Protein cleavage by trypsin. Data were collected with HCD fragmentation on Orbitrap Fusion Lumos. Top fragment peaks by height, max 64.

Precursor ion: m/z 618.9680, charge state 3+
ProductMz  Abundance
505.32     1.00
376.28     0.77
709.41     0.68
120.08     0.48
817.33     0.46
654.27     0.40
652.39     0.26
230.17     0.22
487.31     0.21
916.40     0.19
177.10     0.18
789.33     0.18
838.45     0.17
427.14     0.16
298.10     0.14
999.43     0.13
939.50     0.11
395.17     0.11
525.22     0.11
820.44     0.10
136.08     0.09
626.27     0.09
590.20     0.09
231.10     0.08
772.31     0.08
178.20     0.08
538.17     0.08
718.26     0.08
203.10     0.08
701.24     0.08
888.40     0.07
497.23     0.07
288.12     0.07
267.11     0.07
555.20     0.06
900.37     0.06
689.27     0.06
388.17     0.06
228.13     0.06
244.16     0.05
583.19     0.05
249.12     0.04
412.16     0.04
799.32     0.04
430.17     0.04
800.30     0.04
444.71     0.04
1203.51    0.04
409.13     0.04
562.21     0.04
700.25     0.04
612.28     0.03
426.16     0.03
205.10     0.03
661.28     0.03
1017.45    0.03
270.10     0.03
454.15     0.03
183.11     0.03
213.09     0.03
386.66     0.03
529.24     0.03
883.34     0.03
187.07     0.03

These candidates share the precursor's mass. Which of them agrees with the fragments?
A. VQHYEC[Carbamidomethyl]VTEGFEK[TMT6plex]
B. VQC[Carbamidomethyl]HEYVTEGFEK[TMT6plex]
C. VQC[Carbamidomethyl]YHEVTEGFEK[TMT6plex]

The answer is VQC[Carbamidomethyl]HEYVTEGFEK[TMT6plex], option B. Matching the b and y ions to the spectrum gives 11 for A, 14 for B and 12 for C.

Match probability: 99%
Labelled peaks:
y1	376.28
y2	505.32
y3	652.39
y4	709.41
y5	838.45
y6	939.50
b2	228.13
b3	388.17
b4	525.22
b5	654.27
b6	817.33
b7	916.40
b8	1017.45
b10	1203.51
y2-H2O	487.31
y2-H2O^2	244.16
y5-H2O	820.44
b6-H2O	799.32
b6-NH3	800.30
b8-H2O	999.43
a4	497.23
a5	626.27
a6	789.33
a7	888.40
internal GF-CO	177.10
internal EG	187.07
internal TE-CO	203.10
internal GF	205.10
internal TE-H2O	213.09
internal TE	231.10
internal HE	267.11
internal C[Carbamidomethyl]H-CO	270.10
internal TEG	288.12
internal C[Carbamidomethyl]H	298.10
internal C[Carbamidomethyl]HE-H2O	409.13
internal HEY-H2O	412.16
internal QC[Carbamidomethyl]H	426.16
internal C[Carbamidomethyl]HE	427.14
internal HEY	430.17
internal HEYV	529.24
internal QC[Carbamidomethyl]HE	555.20
internal C[Carbamidomethyl]HEY	590.20
immonium F	120.08
immonium Y	136.08
whole tag	230.17